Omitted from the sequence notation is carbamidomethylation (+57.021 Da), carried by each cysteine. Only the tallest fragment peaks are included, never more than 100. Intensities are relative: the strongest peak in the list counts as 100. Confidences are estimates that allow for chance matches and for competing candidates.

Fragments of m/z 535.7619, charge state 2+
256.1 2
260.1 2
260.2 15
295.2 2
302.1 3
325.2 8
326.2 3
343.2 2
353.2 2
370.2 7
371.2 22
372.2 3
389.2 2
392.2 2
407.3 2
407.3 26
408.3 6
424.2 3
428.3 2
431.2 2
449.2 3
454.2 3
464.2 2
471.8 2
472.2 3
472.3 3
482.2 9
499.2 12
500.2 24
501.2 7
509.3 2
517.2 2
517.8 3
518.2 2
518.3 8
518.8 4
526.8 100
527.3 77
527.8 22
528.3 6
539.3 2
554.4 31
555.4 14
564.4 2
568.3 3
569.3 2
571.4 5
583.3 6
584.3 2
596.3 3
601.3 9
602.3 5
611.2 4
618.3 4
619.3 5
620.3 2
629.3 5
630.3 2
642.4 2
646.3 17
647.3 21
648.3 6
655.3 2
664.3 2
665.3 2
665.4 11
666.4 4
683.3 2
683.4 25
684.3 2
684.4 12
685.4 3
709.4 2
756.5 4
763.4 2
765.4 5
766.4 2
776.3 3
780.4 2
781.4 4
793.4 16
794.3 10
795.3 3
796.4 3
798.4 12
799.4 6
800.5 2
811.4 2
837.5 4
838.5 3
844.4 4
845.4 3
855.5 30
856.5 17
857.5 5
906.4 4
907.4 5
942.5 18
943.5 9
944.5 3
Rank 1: QSGDEFFLK (99%)
Mods: none
Theoretical neutral mass: 1069.5080 Da
Precursor error: +1.1 ppm
Matched intensity: 60%
Backbone bonds with an ion: 7 of 8
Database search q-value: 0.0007
Source protein: V-type proton ATPase subunit a, vacuolar isoform (VPH1, P32563)
Location: 146-154
Observed mass: 1069.509 Da
Cleavage: one end was not made by the enzyme
Fragment annotation:
mz,ion
260.2,y(2)+
370.2,b(4)-H2O+
371.2,b(4)-NH3+
372.2,b(4)-NH3+ M+1
407.3,y(3)+
408.3,y(3)+ M+1
499.2,b(5)-H2O+
500.2,b(5)-NH3+
501.2,b(5)-NH3+ M+1
517.2,b(5)+
526.8,p-H2O++
554.4,y(4)+
555.4,y(4)+ M+1
646.3,b(6)-H2O+
647.3,b(6)-NH3+
648.3,b(6)-NH3+ M+1
664.3,b(6)+
665.4,y(5)-H2O+
683.4,y(5)+
684.3,y(5)+ M+1
780.4,y(6)-H2O+
781.4,y(6)-NH3+
793.4,b(7)-H2O+
798.4,y(6)+
799.4,y(6)+ M+1
811.4,b(7)+
837.5,y(7)-H2O+
855.5,y(7)+
856.5,y(7)+ M+1
906.4,b(8)-H2O+
907.4,b(8)-NH3+
942.5,y(8)+
943.5,y(8)+ M+1

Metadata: The biological material was derived from Saccharomyces cerevisiae. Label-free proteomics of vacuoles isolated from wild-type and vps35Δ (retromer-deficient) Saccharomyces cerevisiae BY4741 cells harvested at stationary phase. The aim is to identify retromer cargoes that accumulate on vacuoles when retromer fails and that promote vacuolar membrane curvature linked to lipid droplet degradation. Sample details: strain: BY4741; material: isolated vacuoles; genotype: wild type; time: stationary phase. The digestion used trypsin. Expect fragment mass errors of up to 0.5 m/z.